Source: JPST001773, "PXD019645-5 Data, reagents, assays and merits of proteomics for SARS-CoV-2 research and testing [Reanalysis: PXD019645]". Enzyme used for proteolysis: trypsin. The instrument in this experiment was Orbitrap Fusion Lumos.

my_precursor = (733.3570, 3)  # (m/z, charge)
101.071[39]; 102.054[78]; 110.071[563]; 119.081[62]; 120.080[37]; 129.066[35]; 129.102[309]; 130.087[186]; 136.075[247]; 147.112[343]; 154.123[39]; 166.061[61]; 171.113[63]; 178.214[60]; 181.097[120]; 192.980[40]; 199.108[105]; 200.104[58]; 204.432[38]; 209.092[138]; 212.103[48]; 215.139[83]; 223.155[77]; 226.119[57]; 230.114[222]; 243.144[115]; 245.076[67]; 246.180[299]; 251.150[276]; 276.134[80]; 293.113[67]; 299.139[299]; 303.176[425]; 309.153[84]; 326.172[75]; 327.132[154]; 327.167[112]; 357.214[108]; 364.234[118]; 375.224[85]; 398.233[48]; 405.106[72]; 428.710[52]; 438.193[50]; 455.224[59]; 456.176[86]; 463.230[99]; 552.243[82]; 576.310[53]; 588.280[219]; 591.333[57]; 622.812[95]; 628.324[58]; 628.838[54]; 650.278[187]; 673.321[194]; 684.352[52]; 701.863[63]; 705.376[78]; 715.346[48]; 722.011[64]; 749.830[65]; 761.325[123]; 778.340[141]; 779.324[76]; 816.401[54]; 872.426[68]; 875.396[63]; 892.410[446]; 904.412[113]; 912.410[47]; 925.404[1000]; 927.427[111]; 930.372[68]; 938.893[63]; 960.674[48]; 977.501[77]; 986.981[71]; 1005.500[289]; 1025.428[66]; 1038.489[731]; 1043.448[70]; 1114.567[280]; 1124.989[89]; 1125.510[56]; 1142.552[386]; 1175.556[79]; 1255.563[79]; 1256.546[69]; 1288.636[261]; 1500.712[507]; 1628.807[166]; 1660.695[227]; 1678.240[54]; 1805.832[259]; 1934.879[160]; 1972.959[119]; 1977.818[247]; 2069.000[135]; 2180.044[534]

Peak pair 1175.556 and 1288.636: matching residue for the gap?
gap=113.080; residue=leucine or isoleucine (L/I); residue mass=113.084

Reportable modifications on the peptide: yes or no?
Affirmative: carbamidomethylation on C14.

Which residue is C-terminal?
Lysine (K).

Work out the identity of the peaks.
147.112 (y1), 246.180 (y2), 375.224 (y3), 650.278 (y5), 778.340 (y6), 925.404 (y7), 1038.489 (y8), 1175.556 (y9), 588.280 (y9^2), 1288.636 (y10), 1500.712 (y12), 1628.807 (y13), 2069.000 (y17), 912.410 (b15^2), 129.102 (y1-H2O), 130.087 (y1-NH3), 357.214 (y3-H2O), 209.092 (b2-H2O), 438.193 (b4-H2O), 552.243 (b5-H2O), 892.410 (b8-H2O), 1005.500 (b9-H2O), 1142.552 (b10-H2O), 628.324 (b11-H2O^2), 701.863 (b12-H2O^2), 1805.832 (b15-H2O), 1934.879 (b16-H2O), 102.054 (a1), 199.108 (a2), 212.103 (TQ-H2O internal), 223.155 (LH-CO internal), 230.114 (TQ internal), 243.144 (NK internal), 245.076 (DE internal), 251.150 (LH internal), 276.134 (FQ internal), 309.153 (PTQ-H2O internal), 326.172 (PDL internal), 327.167 (PTQ internal), 364.234 (LHL internal), 405.106 (C[Carbamidomethyl]DE internal), 455.224 (NKPD internal), 463.230 (PDLH internal), 576.310 (PDLHL internal), 101.071 (immonium Q), 110.071 (immonium H), 120.080 (immonium F)

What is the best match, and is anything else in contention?
EPTQNKPDLHLFQC[Carbamidomethyl]DEVK (near certain)